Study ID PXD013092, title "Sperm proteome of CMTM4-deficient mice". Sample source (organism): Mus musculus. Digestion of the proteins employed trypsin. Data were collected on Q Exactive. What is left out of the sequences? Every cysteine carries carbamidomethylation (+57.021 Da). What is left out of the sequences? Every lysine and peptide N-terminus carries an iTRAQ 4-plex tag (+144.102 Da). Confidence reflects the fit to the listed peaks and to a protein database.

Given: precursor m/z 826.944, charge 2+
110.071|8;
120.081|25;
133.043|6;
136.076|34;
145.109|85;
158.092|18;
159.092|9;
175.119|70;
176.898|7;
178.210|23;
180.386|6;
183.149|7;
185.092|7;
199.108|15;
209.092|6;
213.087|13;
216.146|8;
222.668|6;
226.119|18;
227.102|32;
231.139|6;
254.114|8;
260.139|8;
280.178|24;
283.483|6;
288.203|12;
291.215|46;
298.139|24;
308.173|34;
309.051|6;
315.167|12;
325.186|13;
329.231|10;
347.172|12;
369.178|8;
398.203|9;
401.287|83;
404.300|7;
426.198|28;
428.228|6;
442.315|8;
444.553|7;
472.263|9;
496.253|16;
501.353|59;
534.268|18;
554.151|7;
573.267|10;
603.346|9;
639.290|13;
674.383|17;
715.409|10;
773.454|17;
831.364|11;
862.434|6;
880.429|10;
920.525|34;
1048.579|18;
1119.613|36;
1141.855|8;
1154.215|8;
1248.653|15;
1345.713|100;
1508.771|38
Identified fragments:
- 175.119: y1 +R
- 288.203: y2 +L
- 401.287: y3 +I
- 603.346: y5 +SD
- 674.383: y6 +A
- 773.454: y7 +V
- 920.525: y8 +F
- 1048.579: y9 +Q
- 1119.613: y10 +A
- 1248.653: y11 +E
- 1345.713: y12 +P
- 308.173: b1 +Y
- 534.268: b3 +PE
- 880.429: b6 +AQF
- 158.092: y1-NH3
- 280.178: a1
- 199.108: int. PE-CO
- 209.092: int. PE-H2O
- 227.102: int. PE
- 298.139: int. PEA
- 347.172: int. AQF
- 426.198: int. PEAQ
- 573.267: int. PEAQF
- 120.081: F immonium
- 136.076: Y immonium
- 145.109: tag ion
Likeliest peptide: YPEAQFVASDILR
Reliability: 0.99
Modified residues: only the fixed ones
Elemental formula: C73[13C]3H117N18[15N]O22
Explained intensity: 63%
Bond coverage: 11 of 12
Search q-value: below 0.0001
Protein: DnaJ homolog subfamily C member 7 (Dnajc7, Q9QYI3)